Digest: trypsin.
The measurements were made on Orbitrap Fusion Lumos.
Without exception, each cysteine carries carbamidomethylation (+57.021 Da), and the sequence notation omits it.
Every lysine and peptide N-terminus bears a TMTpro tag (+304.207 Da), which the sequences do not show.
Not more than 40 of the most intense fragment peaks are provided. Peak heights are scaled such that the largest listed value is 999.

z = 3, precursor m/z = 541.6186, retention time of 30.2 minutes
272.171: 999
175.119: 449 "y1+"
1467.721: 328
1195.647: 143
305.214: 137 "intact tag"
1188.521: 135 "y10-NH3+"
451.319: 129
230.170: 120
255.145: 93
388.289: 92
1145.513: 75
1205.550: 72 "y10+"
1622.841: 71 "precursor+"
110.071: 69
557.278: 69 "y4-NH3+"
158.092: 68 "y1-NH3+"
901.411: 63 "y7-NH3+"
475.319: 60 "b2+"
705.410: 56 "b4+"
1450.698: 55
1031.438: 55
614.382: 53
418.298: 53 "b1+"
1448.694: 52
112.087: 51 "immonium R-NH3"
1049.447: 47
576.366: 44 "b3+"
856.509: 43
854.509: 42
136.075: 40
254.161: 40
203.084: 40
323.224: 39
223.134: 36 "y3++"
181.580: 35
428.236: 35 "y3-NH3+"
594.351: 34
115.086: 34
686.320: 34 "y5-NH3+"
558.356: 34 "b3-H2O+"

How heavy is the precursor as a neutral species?
A neutral mass of 1621.834 Da follows from (m/z − 1.00728) × 3.

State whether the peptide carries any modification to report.
The answer is no.

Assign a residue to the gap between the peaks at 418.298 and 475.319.
The peaks are 57.021 apart, matching glycine (G) with residue mass 57.021.

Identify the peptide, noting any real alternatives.
IGTENTEENRR
Confidence in the match: firm

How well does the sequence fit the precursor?
Theory gives m/z 541.6188; the error is then -0.3 ppm.

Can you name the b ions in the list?
b1, b2, b3 and b4.